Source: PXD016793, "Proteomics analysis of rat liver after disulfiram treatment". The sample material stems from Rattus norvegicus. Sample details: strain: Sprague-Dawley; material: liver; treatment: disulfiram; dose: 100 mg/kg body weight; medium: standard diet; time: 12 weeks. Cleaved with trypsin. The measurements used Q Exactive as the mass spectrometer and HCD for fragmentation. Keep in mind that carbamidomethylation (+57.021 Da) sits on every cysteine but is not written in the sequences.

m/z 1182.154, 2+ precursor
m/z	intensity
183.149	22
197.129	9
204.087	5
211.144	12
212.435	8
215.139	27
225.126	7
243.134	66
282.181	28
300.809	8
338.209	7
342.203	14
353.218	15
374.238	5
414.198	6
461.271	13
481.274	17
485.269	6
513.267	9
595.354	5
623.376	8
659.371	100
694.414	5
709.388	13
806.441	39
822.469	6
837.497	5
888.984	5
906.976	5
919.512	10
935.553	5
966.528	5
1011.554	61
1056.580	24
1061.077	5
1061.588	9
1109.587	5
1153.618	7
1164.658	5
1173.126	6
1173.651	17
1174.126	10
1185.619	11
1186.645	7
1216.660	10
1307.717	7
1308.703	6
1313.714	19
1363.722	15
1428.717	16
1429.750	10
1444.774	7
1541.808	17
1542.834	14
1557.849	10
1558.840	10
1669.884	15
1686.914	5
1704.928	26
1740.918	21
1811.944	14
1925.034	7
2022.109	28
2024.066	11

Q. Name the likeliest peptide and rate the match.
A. ELVPIAAQLDKEHLFPTSQVK 99%

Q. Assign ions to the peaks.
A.
- 374.238: y3
- 461.271: y4
- 659.371: y6
- 806.441: y7
- 919.512: y8
- 1056.580: y9
- 1185.619: y10
- 1313.714: y11
- 1541.808: y13
- 1669.884: y14
- 1740.918: y15
- 1811.944: y16
- 1925.034: y17
- 2022.109: y18
- 1011.554: y18 2+
- 1061.077: y19 2+
- 243.134: b2
- 342.203: b3
- 623.376: b6
- 694.414: b7
- 822.469: b8
- 935.553: b9
- 1307.717: b12
- 1444.774: b13
- 1557.849: b14
- 1704.928: b15
- 225.126: b2-H2O
- 1686.914: b15-H2O
- 215.139: a2
- 1173.126: precursor-H2O 2+
- 1173.651: precursor-NH3 2+
- 183.149: internal-PI-CO
- 197.129: internal-VP
- 211.144: internal-PI
- 282.181: internal-PIA
- 353.218: internal-PIAA
- 414.198: internal-PTSQ
- 481.274: internal-PIAAQ
- 485.269: internal-QLDK
- 513.267: internal-PTSQV
- 1558.840: b14 iso1

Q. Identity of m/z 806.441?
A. At m/z 806.441 the ion is y7, which denotes the last 7 residues (FPTSQVK), charge 1+.

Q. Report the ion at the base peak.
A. The peak at m/z 659.371 belongs to y6, i.e. the last 6 residues (PTSQVK), charge 1+.

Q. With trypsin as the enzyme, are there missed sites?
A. 1; cleavage was missed after K11.

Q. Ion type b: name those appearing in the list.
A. b2, b3, b6, b7, b8, b9, b12, b13, b14 and b15.